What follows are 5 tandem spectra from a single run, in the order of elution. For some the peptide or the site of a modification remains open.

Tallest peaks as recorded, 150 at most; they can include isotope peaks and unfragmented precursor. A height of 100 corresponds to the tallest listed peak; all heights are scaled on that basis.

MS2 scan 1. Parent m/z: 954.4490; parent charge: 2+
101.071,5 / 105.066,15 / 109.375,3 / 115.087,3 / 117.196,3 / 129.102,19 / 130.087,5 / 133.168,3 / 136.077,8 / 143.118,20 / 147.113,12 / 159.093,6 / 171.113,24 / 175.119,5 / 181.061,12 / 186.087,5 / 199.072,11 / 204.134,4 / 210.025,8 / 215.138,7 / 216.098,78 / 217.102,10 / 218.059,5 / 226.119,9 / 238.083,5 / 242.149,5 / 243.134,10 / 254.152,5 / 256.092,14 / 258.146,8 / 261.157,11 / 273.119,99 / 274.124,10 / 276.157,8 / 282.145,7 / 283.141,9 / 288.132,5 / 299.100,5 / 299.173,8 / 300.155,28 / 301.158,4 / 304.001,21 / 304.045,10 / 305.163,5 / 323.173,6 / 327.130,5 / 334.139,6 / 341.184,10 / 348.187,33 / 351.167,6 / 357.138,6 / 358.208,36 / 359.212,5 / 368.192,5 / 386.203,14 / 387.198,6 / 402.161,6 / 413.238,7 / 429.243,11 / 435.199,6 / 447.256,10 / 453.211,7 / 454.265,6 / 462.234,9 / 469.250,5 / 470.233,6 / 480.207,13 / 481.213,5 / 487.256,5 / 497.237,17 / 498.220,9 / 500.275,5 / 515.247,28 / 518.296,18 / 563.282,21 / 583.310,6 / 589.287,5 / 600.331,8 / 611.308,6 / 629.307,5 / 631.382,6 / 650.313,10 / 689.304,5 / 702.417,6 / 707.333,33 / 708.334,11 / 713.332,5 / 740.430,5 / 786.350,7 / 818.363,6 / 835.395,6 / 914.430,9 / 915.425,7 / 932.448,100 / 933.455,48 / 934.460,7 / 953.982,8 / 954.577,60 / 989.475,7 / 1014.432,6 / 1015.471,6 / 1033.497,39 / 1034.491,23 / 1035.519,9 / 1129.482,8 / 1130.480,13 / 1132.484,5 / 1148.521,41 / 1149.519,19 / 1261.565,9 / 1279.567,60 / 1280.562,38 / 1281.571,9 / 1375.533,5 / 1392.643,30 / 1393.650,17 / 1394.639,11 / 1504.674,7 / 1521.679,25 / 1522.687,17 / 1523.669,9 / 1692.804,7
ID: no confident match
Observed mass: 1906.883 Da
Seems to contain ions of: SQGIEIMDTPQGSTWEK, 2+, precursor 953.95. Ions: y_1 147.113, b_2 216.098, b_3 273.119, y_2 276.157, b_4 386.203, y_3 462.234, b_5 515.247, y_4 563.282, y_5 650.313, y_6 707.333, y_7 835.395, y_8 932.448, y_9 1033.497, y_10 1148.521, y_11 1279.567, y_12 1392.643, y_13 1521.679

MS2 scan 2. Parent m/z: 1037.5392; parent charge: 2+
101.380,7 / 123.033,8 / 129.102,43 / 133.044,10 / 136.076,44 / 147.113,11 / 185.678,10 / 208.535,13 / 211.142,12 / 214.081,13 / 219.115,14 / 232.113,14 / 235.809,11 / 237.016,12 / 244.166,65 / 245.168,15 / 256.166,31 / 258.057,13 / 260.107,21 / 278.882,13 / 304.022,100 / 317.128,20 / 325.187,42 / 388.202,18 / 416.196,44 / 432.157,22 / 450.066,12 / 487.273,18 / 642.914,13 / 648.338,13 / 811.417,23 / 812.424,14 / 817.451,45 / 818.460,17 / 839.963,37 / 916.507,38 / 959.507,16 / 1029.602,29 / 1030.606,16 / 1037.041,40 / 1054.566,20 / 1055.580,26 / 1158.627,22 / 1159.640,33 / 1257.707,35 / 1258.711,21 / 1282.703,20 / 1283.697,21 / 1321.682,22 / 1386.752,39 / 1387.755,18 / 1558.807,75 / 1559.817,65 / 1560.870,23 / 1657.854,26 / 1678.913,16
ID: none found
Observed mass: 2073.064 Da

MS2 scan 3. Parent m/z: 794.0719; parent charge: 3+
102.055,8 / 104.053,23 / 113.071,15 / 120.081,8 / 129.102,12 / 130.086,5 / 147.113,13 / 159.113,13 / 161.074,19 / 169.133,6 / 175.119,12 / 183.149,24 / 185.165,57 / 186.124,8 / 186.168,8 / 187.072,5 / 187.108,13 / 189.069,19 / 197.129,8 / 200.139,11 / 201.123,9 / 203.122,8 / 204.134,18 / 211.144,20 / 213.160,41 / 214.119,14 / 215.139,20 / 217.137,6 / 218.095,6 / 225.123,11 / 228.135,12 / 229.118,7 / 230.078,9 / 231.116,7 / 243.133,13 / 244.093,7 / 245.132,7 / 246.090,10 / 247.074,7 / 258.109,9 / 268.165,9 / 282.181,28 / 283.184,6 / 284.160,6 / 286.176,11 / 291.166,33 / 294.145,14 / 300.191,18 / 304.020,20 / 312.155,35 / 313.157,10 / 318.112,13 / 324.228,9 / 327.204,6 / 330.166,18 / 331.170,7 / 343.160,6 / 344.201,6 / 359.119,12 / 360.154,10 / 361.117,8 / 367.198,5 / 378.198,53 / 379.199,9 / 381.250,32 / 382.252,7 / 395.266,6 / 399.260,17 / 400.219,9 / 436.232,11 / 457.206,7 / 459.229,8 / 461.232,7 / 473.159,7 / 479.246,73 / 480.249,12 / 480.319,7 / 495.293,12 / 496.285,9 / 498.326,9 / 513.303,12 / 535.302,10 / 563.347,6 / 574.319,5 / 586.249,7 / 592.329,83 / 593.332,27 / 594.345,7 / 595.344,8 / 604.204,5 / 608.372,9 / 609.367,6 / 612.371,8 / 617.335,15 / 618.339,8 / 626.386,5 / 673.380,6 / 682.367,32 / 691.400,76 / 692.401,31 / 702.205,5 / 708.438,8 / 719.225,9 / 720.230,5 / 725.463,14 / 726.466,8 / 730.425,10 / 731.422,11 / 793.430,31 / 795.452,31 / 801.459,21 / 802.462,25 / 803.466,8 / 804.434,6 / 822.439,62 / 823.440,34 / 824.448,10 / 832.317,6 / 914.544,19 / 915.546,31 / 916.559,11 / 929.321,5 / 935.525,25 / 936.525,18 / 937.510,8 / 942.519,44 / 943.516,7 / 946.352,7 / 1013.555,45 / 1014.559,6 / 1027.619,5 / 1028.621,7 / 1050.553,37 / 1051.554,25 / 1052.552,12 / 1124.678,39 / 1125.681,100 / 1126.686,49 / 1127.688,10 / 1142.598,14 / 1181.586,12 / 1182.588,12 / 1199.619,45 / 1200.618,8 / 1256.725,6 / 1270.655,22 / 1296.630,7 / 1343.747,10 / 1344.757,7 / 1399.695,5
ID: no reliable match
Observed mass: 2379.194 Da
Seems to contain ions of: GMEAGEAFIFVNFR, 2+, precursor 794.38. Ions: y_1 175.119, b_2 189.069, b_3 318.112, y_3 436.232, y_4 535.302, y_5 682.367, y_6 795.452, y_7 942.519, y_8 1013.555, y_9 1142.598, y_10 1199.619, y_11 1270.655, y_12 1399.695

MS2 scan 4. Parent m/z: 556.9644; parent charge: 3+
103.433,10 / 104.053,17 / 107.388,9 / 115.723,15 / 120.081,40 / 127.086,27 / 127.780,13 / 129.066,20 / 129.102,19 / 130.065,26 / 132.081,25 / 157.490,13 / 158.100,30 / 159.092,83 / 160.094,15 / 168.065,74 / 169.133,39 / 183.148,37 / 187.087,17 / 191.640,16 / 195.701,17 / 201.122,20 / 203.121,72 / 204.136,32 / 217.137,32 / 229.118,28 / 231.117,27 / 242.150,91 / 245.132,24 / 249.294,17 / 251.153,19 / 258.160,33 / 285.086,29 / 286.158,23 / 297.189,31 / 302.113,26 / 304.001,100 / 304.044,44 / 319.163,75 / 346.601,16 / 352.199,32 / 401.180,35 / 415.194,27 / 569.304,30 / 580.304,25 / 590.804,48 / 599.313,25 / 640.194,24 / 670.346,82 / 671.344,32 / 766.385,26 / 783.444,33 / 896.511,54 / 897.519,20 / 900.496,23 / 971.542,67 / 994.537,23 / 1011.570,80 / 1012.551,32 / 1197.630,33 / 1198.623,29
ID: no reliable match
Observed mass: 1667.871 Da

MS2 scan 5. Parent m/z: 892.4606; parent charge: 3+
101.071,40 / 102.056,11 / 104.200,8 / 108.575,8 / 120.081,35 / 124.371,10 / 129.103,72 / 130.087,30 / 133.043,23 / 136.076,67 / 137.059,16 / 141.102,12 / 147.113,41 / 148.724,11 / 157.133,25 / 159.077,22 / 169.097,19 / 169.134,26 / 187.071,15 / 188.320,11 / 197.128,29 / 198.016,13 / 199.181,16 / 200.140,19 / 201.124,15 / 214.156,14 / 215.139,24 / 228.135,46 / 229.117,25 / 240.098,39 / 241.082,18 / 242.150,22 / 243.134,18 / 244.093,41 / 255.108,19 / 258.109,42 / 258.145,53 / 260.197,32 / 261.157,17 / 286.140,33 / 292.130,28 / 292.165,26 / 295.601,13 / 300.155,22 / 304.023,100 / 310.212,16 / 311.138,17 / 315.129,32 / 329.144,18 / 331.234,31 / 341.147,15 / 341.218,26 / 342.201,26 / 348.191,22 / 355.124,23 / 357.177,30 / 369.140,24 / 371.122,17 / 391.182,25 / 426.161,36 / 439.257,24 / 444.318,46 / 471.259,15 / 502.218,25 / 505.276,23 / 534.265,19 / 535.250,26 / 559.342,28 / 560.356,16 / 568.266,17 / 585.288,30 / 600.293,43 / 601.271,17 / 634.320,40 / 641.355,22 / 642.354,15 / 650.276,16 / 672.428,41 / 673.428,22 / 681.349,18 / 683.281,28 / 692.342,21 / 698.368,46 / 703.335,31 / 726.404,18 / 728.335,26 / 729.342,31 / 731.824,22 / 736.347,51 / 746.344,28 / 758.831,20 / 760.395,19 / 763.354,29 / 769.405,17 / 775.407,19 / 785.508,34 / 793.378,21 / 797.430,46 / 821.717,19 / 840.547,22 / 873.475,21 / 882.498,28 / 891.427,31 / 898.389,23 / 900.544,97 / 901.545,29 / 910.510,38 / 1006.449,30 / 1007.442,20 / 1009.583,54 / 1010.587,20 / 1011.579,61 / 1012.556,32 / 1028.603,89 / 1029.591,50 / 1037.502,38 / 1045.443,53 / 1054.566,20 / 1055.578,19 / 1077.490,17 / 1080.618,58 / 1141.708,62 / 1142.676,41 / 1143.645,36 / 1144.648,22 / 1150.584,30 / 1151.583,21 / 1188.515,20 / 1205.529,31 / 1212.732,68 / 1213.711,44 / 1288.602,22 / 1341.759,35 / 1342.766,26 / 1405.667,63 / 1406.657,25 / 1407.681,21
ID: no reliable match
Observed mass: 2674.360 Da

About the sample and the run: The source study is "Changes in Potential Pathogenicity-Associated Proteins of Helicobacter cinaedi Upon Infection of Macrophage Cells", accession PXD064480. Sample source (organism): Helicobacter cinaedi CCUG 18818 = ATCC BAA-847. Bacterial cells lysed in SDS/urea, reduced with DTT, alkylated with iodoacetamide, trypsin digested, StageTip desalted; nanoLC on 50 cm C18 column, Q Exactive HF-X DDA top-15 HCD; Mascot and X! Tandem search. Recorded for this sample: strain: ATCC BAA-847. The proteins underwent trypsin digestion.